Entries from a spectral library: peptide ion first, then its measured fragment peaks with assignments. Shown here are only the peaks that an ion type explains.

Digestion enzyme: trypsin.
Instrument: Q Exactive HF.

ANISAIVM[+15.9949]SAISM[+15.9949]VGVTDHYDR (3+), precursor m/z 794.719
136.075 : 11 [imm(Y)]
169.060 : 19 [b2-NH3]
175.118 : 48 [y1]
185.128 : 7 [int. AI]
185.164 : 7 [int. IV-CO]
186.087 : 100 [b2]
201.123 : 10 [int. IS]
213.160 : 10 [int. IV]
235.073 : 6 [int. M[+15.9949]S]
254.149 : 25 [int. ISA-H2O]
272.159 : 20 [int. ISA]
440.213 : 7 [b5-NH3]
590.266 : 27 [y4]
704.828 : 7 [y12(2+)]
705.299 : 7 [y5]
783.864 : 7 [y14(2+)]
806.340 : 11 [y6]
874.909 : 10 [y16-CH4SO(2+)]
906.914 : 8 [y16(2+)]
962.434 : 33 [y8]
1042.490 : 9 [y19(2+)]
1061.493 : 10 [y9]
1231.570 : 10 [y11-CH4SO]
1295.566 : 30 [y11]
1344.647 : 8 [y12-CH4SO]
1408.654 : 9 [y12]
Confidence in the match: high